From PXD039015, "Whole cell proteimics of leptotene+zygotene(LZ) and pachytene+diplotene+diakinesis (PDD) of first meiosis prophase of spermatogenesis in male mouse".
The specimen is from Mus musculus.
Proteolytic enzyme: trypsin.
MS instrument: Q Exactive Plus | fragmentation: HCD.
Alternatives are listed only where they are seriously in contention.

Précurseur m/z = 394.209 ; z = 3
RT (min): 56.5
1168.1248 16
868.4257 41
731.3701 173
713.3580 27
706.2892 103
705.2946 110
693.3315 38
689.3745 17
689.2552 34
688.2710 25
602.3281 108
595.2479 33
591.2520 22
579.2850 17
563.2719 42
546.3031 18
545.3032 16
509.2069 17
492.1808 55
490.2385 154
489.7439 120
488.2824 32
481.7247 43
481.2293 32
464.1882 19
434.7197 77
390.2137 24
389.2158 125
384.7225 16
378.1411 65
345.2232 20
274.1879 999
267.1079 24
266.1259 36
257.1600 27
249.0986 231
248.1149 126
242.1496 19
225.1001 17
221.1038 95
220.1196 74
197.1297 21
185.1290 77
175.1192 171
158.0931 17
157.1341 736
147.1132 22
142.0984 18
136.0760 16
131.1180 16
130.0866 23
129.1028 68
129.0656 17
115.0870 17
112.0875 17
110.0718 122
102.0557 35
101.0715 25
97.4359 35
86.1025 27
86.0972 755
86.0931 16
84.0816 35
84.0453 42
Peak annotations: 175.1192 -> y1; 274.1879 -> y2; 389.2158 -> y3; 488.2824 -> y4; 602.3281 -> y5; 731.3701 -> y6; 868.4257 -> y7; 434.7197 -> y7 2+; 185.1290 -> b2; 579.2850 -> b5; 693.3315 -> b6; 158.0931 -> y1-NH3; 257.1600 -> y2-NH3; 713.3580 -> y6-H2O; 489.7439 -> y8-H2O 2+; 490.2385 -> y8-NH3 2+; 157.1341 -> a2; 242.1496 -> int. IQ; 249.0986 -> int. HE-H2O; 266.1259 -> int. QH; 267.1079 -> int. HE; 84.0453 -> Imm-E-H2O; 86.0972 -> Imm-L/I; 101.0715 -> Imm-Q; 102.0557 -> Imm-E; 110.0718 -> Imm-H; 112.0875 -> Imm-R-NH3
Match: AIQHENVDVR
P(correct): 0.99
PTMs: none
Intensity explained: 76%
Cleavages seen: 8 of 9
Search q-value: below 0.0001
Protein match: Serine/threonine-protein kinase ATR (Atr, Q9JKK8)
Neutral mass: 1179.605 Da
Residues the ladder does not order: A1-I2